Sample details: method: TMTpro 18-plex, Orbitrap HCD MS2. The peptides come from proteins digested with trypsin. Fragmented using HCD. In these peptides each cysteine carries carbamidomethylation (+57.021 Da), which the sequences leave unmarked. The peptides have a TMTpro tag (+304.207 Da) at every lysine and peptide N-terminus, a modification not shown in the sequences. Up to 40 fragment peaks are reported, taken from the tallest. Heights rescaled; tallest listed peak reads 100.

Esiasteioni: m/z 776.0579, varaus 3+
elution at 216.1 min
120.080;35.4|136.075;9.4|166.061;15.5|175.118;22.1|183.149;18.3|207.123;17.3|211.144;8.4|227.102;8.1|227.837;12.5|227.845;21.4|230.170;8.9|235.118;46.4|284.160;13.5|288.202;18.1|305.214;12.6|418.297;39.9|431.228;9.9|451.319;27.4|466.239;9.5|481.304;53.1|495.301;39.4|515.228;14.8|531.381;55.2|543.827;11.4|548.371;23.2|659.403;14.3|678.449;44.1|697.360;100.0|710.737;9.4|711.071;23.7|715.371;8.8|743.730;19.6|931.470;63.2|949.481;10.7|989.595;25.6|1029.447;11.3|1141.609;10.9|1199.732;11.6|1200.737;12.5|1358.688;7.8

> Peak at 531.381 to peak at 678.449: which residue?
A difference of 147.068 is observed; it matches phenylalanine (F), residue mass 147.068.

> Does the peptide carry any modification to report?
The answer is yes: phosphorylation on S5 and phosphorylation on S12.

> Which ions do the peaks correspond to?
175.118 is y1 +R, 288.202 is y2 +L, 1029.447 is y8, 515.228 is y8^2, 418.297 is b1 +L, 531.381 is b2 +L, 678.449 is b3 +F, 697.360 is y6-H3PO4, 931.470 is y8-H3PO4, 466.239 is y8-H3PO4^2, 1141.609 is y10-H3PO4, 989.595 is b6-H3PO4, 1199.732 is b8-H3PO4, 183.149 is int. PI-CO, 207.123 is int. PH-CO, 211.144 is int. PI, 227.102 is int. EP, 235.118 is int. PH, 120.080 is immonium F, 305.214 is intact tag, 1200.737 is b8-H3PO4 13C

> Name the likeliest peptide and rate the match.
LLFIS[+79.9663]EPIPHPS[+79.9663]NELR
Assignment confidence: firm, 99%

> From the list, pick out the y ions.
y1, y2 and y8.

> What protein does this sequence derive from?
Protein DBF4 homolog A (DBF4, Q9UBU7), residues 409 to 424.

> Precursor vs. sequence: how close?
The calculated m/z equals 776.0571; accordingly, the error equals +1.0 ppm.